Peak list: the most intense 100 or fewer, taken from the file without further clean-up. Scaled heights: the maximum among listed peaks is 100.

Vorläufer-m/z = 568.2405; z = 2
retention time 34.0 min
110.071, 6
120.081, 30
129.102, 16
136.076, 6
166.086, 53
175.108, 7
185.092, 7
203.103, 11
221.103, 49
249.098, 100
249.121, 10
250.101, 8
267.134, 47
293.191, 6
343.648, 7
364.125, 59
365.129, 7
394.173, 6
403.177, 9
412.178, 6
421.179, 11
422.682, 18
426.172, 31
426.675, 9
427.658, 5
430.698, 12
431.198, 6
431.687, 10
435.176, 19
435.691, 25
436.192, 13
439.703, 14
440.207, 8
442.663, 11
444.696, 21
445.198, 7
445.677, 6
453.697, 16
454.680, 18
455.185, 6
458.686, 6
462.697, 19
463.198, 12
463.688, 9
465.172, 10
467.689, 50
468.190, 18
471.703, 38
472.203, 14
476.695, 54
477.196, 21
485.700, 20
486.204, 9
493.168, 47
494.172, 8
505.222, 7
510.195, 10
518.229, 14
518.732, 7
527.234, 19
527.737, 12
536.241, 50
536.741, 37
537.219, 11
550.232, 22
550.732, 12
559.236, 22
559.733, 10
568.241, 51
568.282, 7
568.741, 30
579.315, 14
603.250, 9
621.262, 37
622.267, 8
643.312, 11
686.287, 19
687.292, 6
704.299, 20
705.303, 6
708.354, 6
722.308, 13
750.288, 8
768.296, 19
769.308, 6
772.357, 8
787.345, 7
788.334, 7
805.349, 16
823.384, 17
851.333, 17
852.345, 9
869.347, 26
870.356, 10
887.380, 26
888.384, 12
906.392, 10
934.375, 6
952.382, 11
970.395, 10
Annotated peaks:
ion	m/z
immonium H	110.071
immonium F	120.081
y(1)+	166.086
internal-TT-CO	175.108
internal-TT-H2O	185.092
internal-TT	203.103
a(2)+	221.103
b(2)+	249.098
y(2)-H2O+	249.121
b(2)+ isotope	250.101
y(2)+	267.134
b(3)+	364.125
b(3)+ isotope	365.129
b(7)-H2O++	426.172
b(7)-H2O++ isotope	426.675
b(7)++	435.176
a(4)+	465.172
b(8)-H2O++	476.695
b(8)-H2O++ isotope	477.196
b(8)++	485.700
b(8)++ isotope	486.204
b(4)+	493.168
b(4)+ isotope	494.172
p-CH4SO++	536.241
p-CH4SO++ isotope	536.741
p-H2O++	559.236
p-H2O++ isotope	559.733
p++	568.241
p++ isotope	568.741
y(5)-CH4SO+	579.315
b(5)-H2O+	603.250
b(5)+	621.262
b(5)+ isotope	622.267
y(5)+	643.312
b(6)-CH4SO+	704.299
b(6)-CH4SO+ isotope	705.303
y(6)-CH4SO+	708.354
b(6)-H2O+	750.288
b(6)+	768.296
y(6)+	772.357
b(7)-CH4SO+	805.349
y(7)-CH4SO+	823.384
b(7)-H2O+	851.333
b(7)+	869.347
b(7)+ isotope	870.356
y(7)+	887.380
y(7)+ isotope	888.384
b(8)-CH4SO+	906.392
b(8)-H2O+	952.382
b(8)+	970.395
Top hit: (-17.03)-QHDEKM(+15.99)TTF (confident)
Theoretical neutral mass: 1134.4652 Da
Explained intensity: 64%
Species: Homo sapiens
Stretches of unproven order: Q1-H2

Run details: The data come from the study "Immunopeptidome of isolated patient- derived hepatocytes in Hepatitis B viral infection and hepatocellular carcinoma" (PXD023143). The sample was prepared from Homo sapiens. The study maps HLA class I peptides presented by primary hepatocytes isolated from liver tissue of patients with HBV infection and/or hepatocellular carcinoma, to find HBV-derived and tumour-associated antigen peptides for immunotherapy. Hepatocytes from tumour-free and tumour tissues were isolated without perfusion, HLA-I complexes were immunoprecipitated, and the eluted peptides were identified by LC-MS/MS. Protease digestion: not performed. Fragment spectra were generated by HCD and measured on Orbitrap Fusion Lumos.